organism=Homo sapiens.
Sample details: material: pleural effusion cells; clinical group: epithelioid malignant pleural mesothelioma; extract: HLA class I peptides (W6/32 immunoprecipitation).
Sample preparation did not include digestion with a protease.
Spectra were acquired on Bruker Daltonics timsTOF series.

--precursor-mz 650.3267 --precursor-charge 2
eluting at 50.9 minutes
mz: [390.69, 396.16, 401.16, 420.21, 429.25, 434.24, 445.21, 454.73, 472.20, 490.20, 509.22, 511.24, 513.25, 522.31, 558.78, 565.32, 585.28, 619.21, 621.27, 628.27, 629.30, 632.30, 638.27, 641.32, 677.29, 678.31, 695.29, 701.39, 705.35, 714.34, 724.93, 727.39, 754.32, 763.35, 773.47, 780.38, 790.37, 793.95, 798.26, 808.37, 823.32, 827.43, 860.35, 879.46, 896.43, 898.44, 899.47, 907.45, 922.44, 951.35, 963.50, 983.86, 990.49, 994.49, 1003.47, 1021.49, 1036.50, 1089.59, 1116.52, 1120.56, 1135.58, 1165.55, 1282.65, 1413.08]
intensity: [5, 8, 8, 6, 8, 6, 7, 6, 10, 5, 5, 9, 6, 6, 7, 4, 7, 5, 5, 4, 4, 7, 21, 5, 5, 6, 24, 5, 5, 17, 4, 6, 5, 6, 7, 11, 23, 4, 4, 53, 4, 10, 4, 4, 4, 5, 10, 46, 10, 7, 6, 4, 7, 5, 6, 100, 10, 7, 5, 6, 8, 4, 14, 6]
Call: EEHLEGIVNIF (prob. 0.99)
Modifications: none; Precursor error: -9.1 ppm; Cleavages seen: 7 of 10; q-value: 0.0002; Protein: Protein S100-A12 (S100A12, P80511); Protein's organism: Homo sapiens; Residues whose order the peaks leave open: E1-H3, I10-F11
Identified fragments: 396.16: b3+ | 445.21: b8-H2O++ | 509.22: b4+ | 511.24: b9++ | 558.78: b10-H2O++ | 638.27: b5+ | 641.32: p-H2O++ | 677.29: b6-H2O+ | 695.29: b6+ | 780.38: a7+ | 790.37: b7-H2O+ | 808.37: b7+ | 879.46: a8+ | 907.45: b8+ | 1003.47: b9-H2O+ | 1021.49: b9+ | 1116.52: b10-H2O+